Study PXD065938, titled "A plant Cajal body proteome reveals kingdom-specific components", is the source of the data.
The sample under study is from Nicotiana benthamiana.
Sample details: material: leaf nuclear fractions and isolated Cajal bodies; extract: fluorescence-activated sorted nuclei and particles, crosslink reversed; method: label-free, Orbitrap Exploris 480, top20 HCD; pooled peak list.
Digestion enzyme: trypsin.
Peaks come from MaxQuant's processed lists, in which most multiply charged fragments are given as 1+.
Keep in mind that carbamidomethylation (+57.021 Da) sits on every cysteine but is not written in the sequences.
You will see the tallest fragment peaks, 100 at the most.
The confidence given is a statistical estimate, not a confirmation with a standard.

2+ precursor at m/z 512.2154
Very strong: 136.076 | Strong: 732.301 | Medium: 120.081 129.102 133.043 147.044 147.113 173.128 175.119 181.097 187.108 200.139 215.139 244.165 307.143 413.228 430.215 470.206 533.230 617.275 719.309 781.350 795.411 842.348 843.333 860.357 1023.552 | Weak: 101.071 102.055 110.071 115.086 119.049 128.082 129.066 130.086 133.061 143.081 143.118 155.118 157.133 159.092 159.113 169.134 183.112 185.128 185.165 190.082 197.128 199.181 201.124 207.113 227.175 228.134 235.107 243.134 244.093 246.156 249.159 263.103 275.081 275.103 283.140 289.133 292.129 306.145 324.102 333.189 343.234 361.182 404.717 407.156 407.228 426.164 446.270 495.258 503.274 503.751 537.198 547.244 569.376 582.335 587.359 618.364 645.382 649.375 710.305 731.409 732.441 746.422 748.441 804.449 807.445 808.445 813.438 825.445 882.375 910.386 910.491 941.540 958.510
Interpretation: YQDFYCK, 99%
Modified residues: only the fixed ones
Chemical formula: C47H62N10O14S
Explained intensity: 49%
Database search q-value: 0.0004
Residues whose order the peaks leave open: none
Assigned peaks:
| m/z | ion |
|---|---|
| 101.071 | Q immonium |
| 120.081 | F immonium |
| 129.102 | y1-H2O |
| 130.086 | y1-NH3 |
| 133.043 | C(cam) immonium |
| 136.076 | Y immonium |
| 147.113 | y1 |
| 235.107 | internal DF-CO |
| 244.093 | internal QD |
| 263.103 | internal DF |
| 275.103 | b2-NH3 |
| 289.133 | y2-H2O |
| 292.129 | b2 |
| 307.143 | y2 |
| 324.102 | internal YC |
| 407.156 | b3 |
| 426.164 | internal DFY |
| 470.206 | y3 |
| 537.198 | b4-NH3 |
| 617.275 | y4 |
| 732.301 | y5 |
| 842.348 | y6-H2O |
| 843.333 | y6-NH3 |
| 860.357 | y6 |